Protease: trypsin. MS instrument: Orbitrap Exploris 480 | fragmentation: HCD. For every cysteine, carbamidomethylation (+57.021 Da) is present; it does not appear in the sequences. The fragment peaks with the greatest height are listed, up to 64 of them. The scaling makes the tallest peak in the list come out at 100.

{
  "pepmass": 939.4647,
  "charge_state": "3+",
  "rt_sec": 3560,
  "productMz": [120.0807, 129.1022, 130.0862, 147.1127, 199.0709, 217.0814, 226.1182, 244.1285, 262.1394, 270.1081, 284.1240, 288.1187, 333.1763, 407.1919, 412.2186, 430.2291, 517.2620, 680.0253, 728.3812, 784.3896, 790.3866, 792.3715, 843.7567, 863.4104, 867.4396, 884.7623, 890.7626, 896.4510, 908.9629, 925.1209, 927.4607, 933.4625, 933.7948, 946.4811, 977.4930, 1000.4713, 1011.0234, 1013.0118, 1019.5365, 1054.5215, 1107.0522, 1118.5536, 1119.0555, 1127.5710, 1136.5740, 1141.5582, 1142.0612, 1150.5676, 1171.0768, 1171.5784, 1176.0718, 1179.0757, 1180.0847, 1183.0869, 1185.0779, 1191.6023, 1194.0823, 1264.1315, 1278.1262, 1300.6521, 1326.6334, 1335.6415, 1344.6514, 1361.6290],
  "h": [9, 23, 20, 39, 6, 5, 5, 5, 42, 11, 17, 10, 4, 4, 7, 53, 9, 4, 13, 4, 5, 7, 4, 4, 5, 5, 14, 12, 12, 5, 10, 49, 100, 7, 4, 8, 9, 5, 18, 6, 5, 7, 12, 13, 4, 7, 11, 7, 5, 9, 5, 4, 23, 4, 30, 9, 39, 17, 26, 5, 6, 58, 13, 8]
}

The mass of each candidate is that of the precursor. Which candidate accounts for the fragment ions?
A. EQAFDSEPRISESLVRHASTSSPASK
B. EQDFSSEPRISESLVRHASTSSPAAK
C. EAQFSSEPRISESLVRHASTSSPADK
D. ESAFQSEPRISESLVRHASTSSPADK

D. Matched b and y ions by option: 3 for A, 2 for B, 21 for C and 24 for D.

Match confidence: 0.99
Peak assignments:
147.1127 → y1 +K
262.1394 → y2 +D
333.1763 → y3 +A
430.2291 → y4 +P
517.2620 → y5 +S
792.3715 → y8 +STS
863.4104 → y9 +A
1000.4713 → y10 +H
728.3812 → y14++
1019.5365 → y19++
1127.5710 → y21++ +SE
1191.6023 → y22++ +Q
843.7567 → y23+++ +F
1300.6521 → y24++ +A
867.4396 → y24+++
896.4510 → y25+++ +S
217.0814 → b2 +ES
288.1187 → b3 +A
1361.6290 → b12
908.9629 → b16++
977.4930 → b17++ +H
1013.0118 → b18++ +A
1107.0522 → b20++ +ST
1150.5676 → b21++ +S
1194.0823 → b22++ +S
1278.1262 → b24++ +PA
1335.6415 → b25++ +D
129.1022 → y1-H2O
130.0862 → y1-NH3
244.1285 → y2-H2O
412.2186 → y4-H2O
784.3896 → y15-NH3++
1011.0234 → y19-NH3++
1119.0555 → y21-NH3++
1183.0869 → y22-NH3++
199.0709 → b2-H2O
270.1081 → b3-H2O
1141.5582 → b21-H2O++
1142.0612 → b21-NH3++
1185.0779 → b22-H2O++
1326.6334 → b25-H2O++
933.4625 → precursor-H2O+++
933.7948 → precursor-NH3+++
284.1240 → int PAD
120.0807 → immonium F